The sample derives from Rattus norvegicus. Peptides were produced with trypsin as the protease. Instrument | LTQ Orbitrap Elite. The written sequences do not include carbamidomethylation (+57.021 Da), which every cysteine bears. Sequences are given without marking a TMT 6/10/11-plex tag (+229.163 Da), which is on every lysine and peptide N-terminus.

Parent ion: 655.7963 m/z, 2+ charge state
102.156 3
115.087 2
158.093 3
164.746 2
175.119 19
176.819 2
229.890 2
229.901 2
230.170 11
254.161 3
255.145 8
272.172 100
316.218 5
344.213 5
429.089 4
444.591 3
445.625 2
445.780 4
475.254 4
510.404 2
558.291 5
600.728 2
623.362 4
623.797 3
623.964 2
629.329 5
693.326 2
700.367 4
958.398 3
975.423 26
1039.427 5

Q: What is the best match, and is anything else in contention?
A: NMM[Oxidation]AACDPR
Certainty: 0.95
Other contenders: nothing close

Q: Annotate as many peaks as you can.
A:
272.172  y(2)
975.423  b(7)-CH4SO
175.119  y(1)
230.170  intact tag
255.145  y(2)-NH3
316.218  a(1)
344.213  b(1)
629.329  b(4)-CH4SO
1039.427  b(7)
558.291  b(3)-CH4SO
700.367  b(5)-CH4SO
475.254  b(2)
623.797  prec-CH4SO^2+
158.093  y(1)-NH3
254.161  y(2)-H2O
693.326  b(4)

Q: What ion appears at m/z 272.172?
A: The annotation at m/z 272.172 is y(2), which stands for the last 2 residues (PR), charge 1+.

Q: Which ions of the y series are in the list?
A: y1 and y2.

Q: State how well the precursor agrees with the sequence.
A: The expected m/z is 655.7963, making the error 0.0 ppm.

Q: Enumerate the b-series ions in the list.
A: b1, b2, b4 and b7.